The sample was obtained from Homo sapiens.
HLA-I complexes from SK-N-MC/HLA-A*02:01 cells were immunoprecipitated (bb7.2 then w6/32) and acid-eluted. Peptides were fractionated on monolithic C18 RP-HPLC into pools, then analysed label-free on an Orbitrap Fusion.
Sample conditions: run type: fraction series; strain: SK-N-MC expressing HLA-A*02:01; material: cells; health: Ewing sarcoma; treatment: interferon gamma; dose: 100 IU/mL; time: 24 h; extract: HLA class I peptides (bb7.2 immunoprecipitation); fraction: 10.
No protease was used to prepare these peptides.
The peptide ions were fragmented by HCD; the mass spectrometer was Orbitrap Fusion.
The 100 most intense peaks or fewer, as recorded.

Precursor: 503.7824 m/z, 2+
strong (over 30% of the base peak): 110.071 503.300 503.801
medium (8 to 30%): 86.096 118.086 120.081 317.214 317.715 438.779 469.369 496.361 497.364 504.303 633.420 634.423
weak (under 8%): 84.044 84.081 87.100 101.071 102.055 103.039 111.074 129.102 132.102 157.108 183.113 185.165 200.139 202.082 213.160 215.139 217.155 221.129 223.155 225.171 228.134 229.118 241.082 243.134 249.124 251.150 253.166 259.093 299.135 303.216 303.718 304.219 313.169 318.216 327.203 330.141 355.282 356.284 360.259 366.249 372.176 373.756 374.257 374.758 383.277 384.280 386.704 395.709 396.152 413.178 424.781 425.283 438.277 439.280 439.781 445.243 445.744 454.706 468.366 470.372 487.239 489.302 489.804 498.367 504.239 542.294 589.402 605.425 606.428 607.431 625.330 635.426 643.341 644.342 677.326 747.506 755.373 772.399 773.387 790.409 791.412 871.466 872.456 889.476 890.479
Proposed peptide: VINSQTFVV
Certainty: almost certain, 99%
Mods: none
Elemental formula: C46H75N11O14
Calculated mass: 1005.5495 Da
Precursor error: +0.7 ppm
Share of listed intensity explained: 18%
Cleavages seen: 6 of 8
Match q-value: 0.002
Source protein: Solute carrier family 41 member 3 (SLC41A3, Q96GZ6)
Position in protein: 401-409
Measured neutral mass: 1005.550 Da
Order not fixed by the main ion series: V1-I2, S4-Q5
Assigned peaks:
y1	118.086
y2	217.155
b2	213.160
b3	327.203
b5	542.294
b6	643.341
b7	790.409
b8	889.476
b6-H2O	625.330
b7-H2O	772.399
b7-NH3	773.387
b8-H2O	871.466
b8-NH3	872.456
a2	185.165
int NSQ	330.141
imm Q-NH3	84.044
imm L/I	86.096
imm Q	101.071
imm F	120.081
imm L/I 13C	87.100
b6 13C	644.342
b7 13C	791.412
b8 13C	890.479